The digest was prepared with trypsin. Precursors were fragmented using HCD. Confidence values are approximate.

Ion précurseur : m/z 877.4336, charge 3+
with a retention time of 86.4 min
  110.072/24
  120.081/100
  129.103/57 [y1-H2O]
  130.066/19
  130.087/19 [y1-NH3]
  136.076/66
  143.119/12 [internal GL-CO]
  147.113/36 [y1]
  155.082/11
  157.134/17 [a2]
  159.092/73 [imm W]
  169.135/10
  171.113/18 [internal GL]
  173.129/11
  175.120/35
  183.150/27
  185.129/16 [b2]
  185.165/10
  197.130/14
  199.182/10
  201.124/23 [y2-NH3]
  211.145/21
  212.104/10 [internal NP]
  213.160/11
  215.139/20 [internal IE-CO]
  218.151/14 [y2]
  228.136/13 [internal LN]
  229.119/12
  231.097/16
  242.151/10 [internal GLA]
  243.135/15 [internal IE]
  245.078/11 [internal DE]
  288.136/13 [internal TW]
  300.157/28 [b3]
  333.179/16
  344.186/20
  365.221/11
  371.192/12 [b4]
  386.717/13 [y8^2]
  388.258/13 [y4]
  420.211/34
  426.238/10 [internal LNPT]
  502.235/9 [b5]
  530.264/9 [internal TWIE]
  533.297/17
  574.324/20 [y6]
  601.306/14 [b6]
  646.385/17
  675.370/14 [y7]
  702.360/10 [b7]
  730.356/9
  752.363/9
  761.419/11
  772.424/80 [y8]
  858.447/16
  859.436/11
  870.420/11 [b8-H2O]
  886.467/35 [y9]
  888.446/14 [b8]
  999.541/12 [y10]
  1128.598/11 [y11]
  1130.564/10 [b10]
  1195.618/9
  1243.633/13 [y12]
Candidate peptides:
1. LADAMVTWIEAWDELNPTGEGLAK - 99%
PTMs: none
Elemental formula: C118H180N28O38S
Precursor mass error: +2.1 ppm
Intensity explained: 55%
Bond coverage: 18 of 23
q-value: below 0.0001
Precursor neutral mass: 2629.279 Da